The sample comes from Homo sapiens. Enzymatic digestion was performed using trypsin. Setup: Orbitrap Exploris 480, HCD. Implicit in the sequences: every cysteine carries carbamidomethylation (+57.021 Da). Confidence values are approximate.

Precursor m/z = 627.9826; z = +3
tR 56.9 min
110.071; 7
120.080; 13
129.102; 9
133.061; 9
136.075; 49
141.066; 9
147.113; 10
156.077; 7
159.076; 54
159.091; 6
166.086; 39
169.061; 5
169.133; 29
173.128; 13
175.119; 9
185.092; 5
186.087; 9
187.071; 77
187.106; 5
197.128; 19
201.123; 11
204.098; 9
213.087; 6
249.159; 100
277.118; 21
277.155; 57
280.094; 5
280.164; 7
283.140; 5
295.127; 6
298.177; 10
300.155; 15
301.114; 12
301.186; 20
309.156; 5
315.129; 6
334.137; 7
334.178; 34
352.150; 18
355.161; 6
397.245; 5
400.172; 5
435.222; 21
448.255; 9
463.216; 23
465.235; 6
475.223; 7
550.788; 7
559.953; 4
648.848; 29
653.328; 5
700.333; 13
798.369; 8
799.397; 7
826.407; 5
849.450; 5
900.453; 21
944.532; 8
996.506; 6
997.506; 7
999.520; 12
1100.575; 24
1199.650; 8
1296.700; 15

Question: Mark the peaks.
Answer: immonium H = 110.071; immonium F = 120.080; y(1)-H2O = 129.102; y(1) = 147.113; a(2) = 159.076; b(2)-H2O = 169.061; b(2) = 187.071; y(2)-NH3 = 187.106; int(PVT-H2O) = 280.164; int(PVT) = 298.177; int(QGD) = 301.114; y(3) = 301.186; b(3) = 315.129; int(VPVT) = 397.245; y(4) = 448.255; y(10)(2+) = 550.788; y(12)(2+) = 648.848; y(6) = 700.333; y(7) = 799.397; y(8) = 900.453; y(9) = 999.520; y(10) = 1100.575; y(11) = 1199.650; y(12) = 1296.700

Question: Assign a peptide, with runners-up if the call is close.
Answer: DAQGDVPVTVTVHDFPGK
Est. probability: 99%

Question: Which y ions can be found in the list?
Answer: y1, y3, y4, y6, y7, y8, y9, y10, y11 and y12.

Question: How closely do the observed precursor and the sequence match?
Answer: A theoretical m/z of 627.9829 puts the error at -0.5 ppm.

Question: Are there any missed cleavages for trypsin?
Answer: No missed cleavages.

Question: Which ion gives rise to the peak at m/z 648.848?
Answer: What appears at m/z 648.848 is y(12)(2+), namely the last 12 residues (PVTVTVHDFPGK), charge 2+.